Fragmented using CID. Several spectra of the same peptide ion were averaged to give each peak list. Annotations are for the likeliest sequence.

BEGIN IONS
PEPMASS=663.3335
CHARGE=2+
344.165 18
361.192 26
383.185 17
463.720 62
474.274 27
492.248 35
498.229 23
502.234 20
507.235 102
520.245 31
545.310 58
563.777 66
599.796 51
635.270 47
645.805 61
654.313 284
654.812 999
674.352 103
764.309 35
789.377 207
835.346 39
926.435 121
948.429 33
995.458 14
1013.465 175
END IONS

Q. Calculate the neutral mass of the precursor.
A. The neutral mass is 1324.652 Da, from (m/z − 1.00728) × 2.

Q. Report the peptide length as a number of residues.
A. 11 residues long.

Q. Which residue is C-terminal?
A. R, that is, arginine.

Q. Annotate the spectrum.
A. 361.192 is y(2) +WR, 474.274 is y(3) +L, 545.310 is y(4) +A, 674.352 is y(5) +E, 789.377 is y(6) +D, 926.435 is y(7) +H, 463.720 is y(7)²⁺, 1013.465 is y(8) +S, 507.235 is y(8)²⁺, 563.777 is y(9)²⁺ +I, 344.165 is y(2)-NH3, 995.458 is y(8)-H2O, 498.229 is y(8)-H2O²⁺, 383.185 is b(4)-NH3, 520.245 is b(5)-NH3, 635.270 is b(6)-NH3, 764.309 is b(7)-NH3, 835.346 is b(8)-NH3, 948.429 is b(9)-NH3, 654.313 is precursor-H2O²⁺, 654.812 is precursor-NH3²⁺

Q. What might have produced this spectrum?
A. QAISHDEALWR
Confidence in the match: 99%